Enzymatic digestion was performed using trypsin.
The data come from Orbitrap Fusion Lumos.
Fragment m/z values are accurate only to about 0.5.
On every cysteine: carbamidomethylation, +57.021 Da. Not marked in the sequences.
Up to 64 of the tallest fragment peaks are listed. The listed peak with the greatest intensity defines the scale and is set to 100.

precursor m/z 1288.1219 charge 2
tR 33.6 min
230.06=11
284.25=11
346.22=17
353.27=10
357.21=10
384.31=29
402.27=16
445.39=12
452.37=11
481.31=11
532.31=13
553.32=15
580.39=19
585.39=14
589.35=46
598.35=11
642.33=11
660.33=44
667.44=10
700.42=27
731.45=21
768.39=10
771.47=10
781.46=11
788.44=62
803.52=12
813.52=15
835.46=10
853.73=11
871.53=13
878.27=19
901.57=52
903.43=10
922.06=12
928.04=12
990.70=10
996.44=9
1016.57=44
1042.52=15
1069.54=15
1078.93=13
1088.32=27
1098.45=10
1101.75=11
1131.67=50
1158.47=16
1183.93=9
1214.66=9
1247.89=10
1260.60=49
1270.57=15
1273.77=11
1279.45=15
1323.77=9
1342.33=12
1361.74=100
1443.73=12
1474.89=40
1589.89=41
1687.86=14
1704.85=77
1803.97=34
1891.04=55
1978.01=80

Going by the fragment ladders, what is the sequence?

A precursor at m/z 1288.1219 with charge 2+ means a neutral mass of 2574.229 Da.

y-ion series, C-terminus onward, starting at 19.018 (water plus a proton):
y 346.22: +327.20 = an unassigned stretch
y 445.39: +99.17 = V
y 532.31: +86.92 = S
y 589.35: +57.04 = G
y 660.33: +70.98 = A
y 731.45: +71.12 = A
y 788.44: +56.99 = G
y 901.57: +113.13 = L/I
y 1016.57: +115.00 = D
y 1131.67: +115.10 = D
y 1260.60: +128.93 = E
y 1361.74: +101.14 = T
y 1474.89: +113.15 = L/I
y 1589.89: +115.00 = D
y 1704.85: +114.96 = D
y 1803.97: +99.12 = V
y 1891.04: +87.07 = S
y 1978.01: +86.97 = S
Gap from the last y ion to MH+: 597.23 = an unassigned stretch

Reading the b ions from the N-terminus, with a proton (1.007) as the start:
b 230.06: +229.05 = a gap (could be D + N, or K/Q + T, in either order)
b 402.27: +172.21 = a gap (could be A + T, or D + G, in either order)
b 598.35: +196.08 = a gap (could be P + V, in either order)
b 871.53: +273.18 = a gap (could be C(+57.02) + L/I, or S + W, in either order)
b 1101.75: +230.22 = a gap (could be D + D, or E + T, or M + V, in either order)
b 1214.66: +112.91 = L/I

Combined: <gap 229.05><gap 172.21><gap 196.08>SSVDDLTEDDLGAAGSV<gap 327.20>. These steps give only the mass of each gap. L stands for leucine or isoleucine, which have the same mass.

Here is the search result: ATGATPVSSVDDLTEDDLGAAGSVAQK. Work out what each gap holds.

Gap 229.05 -> ATG (229.106)
Gap 172.21 -> AT (172.085)
Gap 196.08 -> PV (196.121)
Gap 327.20 -> AQK (327.191)
Total: 2574.230 Da calculated, 2574.229 Da from the precursor.

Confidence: near certain, 99%
Labelled peaks: 230.06 [b_3]; 346.22 [y_3]; 384.31 [b_5-H2O]; 402.27 [b_5]; 445.39 [y_4]; 481.31 [b_6-H2O]; 532.31 [y_5]; 580.39 [b_7-H2O]; 589.35 [y_6]; 598.35 [b_7]; 642.33 [y_7-H2O]; 660.33 [y_7]; 667.44 [b_8-H2O]; 731.45 [y_8]; 771.47 [y_9-NH3]; 788.44 [y_9]; 871.53 [b_10]; 901.57 [y_10]; 1016.57 [y_11]; 1101.75 [b_12]; 1131.67 [y_12]; 1214.66 [b_13]; 1260.60 [y_13]; 1279.45 [precursor-H2O 2+]; 1361.74 [y_14]; 1474.89 [y_15]; 1589.89 [y_16]; 1687.86 [y_17-NH3]; 1704.85 [y_17]; 1803.97 [y_18]; 1891.04 [y_19]; 1978.01 [y_20]